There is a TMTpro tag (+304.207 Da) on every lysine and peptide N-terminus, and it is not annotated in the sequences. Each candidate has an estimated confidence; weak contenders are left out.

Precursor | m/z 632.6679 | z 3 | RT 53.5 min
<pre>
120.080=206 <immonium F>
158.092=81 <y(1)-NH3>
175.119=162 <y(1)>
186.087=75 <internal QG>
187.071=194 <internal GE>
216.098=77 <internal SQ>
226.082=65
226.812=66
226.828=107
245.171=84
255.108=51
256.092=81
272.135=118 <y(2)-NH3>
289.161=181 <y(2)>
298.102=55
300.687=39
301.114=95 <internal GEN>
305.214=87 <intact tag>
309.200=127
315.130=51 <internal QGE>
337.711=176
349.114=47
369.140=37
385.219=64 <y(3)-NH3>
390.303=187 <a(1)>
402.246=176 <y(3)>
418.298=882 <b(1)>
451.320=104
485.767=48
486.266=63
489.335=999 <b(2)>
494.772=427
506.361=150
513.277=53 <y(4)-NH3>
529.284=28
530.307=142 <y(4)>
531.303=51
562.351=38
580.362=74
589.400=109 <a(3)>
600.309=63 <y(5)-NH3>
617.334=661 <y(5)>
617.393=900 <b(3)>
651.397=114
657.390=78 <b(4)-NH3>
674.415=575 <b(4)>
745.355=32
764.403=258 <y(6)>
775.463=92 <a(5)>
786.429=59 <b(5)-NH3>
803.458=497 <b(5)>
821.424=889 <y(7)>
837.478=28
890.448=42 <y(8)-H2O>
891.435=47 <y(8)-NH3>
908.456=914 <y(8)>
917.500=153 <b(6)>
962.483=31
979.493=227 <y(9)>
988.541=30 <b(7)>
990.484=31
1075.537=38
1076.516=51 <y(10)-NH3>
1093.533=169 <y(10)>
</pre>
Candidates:
#1 IAQGENASGFSQINR (confidence 0.99)
Formula: C74[13C]7H131N23[15N]2O27
Calculated monoisotopic mass: 1894.9822 Da
Precursor mass error: -0.2 ppm
Matched intensity: 81%
Backbone bonds with an ion: 14 of 14
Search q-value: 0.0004
Protein match: NolG efflux transporter (B9G79_10045, A0A1Z3N8S7)
Location: 787-801
Organism: Bdellovibrio bacteriovorus
Neutral mass: 1894.982 Da

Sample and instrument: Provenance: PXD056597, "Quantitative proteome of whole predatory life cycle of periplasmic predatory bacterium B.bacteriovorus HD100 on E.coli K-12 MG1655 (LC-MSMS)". Taxonomy: Bdellovibrio bacteriovorus HD100. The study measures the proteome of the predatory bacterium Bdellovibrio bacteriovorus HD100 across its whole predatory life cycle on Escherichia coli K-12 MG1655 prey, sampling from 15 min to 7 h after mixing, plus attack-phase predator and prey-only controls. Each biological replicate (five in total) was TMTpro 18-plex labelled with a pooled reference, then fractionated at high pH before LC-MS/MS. Sample details: strain: HD100 and K-12 MG1655; material: cell pellet; genotype: wild type; medium: Ca/HEPES buffer. Digestion was done with trypsin. Which instrument? Orbitrap Fusion Lumos.